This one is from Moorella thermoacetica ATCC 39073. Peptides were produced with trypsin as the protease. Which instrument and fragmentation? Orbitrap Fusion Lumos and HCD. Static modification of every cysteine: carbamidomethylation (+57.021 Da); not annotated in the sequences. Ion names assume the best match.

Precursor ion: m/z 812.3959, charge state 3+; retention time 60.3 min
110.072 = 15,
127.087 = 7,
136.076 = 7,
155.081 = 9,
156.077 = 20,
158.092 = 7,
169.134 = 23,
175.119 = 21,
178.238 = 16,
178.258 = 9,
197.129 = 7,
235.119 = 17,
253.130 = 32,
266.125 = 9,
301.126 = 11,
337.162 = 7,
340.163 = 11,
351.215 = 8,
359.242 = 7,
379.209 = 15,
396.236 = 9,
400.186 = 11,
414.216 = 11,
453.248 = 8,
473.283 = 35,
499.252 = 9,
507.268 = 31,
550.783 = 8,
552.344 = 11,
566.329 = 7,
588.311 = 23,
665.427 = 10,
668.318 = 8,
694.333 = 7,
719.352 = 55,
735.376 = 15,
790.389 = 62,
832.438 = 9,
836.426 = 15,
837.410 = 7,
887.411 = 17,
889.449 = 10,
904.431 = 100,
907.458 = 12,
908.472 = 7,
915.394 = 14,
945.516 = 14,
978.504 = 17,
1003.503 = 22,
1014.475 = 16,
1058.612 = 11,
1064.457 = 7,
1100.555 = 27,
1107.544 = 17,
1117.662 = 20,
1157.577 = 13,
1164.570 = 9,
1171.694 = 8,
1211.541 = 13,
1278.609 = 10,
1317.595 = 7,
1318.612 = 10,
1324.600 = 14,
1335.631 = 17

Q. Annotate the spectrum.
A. {"175.119": "y1 +R", "359.242": "y3 +AL", "473.283": "y4 +N", "588.311": "y5 +D", "719.352": "y6 +M", "790.389": "y7 +A", "904.431": "y8 +N", "1003.503": "y9 +V", "1100.555": "y10 +P", "550.783": "y10++", "1157.577": "y11 +G", "400.186": "b4", "499.252": "b5 +V", "735.376": "b7 +VH", "836.426": "b8 +T", "907.458": "b9 +A", "978.504": "b10 +A", "1107.544": "b11 +E", "1164.570": "b12 +G", "1278.609": "b13 +N", "1335.631": "b14 +G", "668.318": "b14++", "158.092": "y1-NH3", "887.411": "y8-NH3", "889.449": "b9-H2O", "1318.612": "b14-NH3", "127.087": "GP-CO internal", "155.081": "GP internal", "169.134": "PV-CO internal", "197.129": "PV internal", "110.072": "imm H"}

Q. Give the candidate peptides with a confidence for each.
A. {"VGDQVVHTAAEGNGPVNAMDNALR": "near certain"}

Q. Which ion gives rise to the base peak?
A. Identity of m/z 904.431: y8 - the last 8 residues (NAMDNALR), charge 1+.

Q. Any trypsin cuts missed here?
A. No site was missed.

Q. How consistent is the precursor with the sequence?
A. Calculated m/z 812.3959 implies an error of 0.0 ppm.